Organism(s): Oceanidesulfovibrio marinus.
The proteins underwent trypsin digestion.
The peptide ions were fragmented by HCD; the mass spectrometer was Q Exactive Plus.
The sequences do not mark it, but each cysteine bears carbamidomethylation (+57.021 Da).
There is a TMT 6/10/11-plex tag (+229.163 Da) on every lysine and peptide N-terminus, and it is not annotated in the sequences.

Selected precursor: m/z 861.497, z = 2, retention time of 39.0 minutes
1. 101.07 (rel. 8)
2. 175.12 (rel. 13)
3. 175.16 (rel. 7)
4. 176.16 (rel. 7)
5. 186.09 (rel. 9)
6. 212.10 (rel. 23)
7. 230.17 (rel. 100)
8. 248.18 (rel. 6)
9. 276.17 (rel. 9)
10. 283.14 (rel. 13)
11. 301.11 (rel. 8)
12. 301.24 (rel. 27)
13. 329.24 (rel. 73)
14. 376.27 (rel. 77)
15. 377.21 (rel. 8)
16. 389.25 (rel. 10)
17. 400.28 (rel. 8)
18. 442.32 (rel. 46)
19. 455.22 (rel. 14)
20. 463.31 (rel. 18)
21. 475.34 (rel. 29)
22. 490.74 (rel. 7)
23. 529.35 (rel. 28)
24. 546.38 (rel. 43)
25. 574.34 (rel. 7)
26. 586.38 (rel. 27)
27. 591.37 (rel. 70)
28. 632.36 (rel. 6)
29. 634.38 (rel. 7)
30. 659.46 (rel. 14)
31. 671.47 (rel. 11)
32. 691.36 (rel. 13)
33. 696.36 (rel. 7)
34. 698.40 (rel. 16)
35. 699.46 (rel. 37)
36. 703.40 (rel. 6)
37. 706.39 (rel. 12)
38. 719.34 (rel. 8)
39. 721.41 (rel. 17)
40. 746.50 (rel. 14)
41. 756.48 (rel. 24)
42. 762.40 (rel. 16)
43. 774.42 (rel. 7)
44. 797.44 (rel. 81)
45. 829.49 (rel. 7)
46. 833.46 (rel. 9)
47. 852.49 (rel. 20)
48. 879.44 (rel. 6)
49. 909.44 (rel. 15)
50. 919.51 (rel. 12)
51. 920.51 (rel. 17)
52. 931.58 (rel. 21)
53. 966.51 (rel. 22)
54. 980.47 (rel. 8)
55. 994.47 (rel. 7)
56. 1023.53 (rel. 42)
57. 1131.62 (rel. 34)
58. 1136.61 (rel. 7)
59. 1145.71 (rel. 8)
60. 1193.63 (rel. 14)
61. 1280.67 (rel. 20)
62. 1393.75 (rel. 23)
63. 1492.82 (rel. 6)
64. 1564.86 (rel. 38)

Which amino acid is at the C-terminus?
That is lysine (K).

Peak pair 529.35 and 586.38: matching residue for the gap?
Gap 57.03: glycine (G), residue mass 57.02.

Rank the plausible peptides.
VLSGLGPYDQSK
Match confidence: 0.99
Other possibilities: none

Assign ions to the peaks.
y1 = 376.27, y2 = 463.31, y3 = 591.37, y4 = 706.39, y6 = 966.51, y7 = 1023.53, y8 = 1136.61, y9 = 1193.63, y10 = 1280.67, y11 = 1393.75, b1 = 329.24, b2 = 442.32, b3 = 529.35, b4 = 586.38, b5 = 699.46, b6 = 756.48, b9 = 1131.62, y3-NH3 = 574.34, a1 = 301.24, a5 = 671.47, precursor-H2O++ = 852.49, immonium Q = 101.07, tag ion = 230.17

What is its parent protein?
Negative regulator of flagellin synthesis (flgM, A0ABX6NJ50), residues 6 to 17.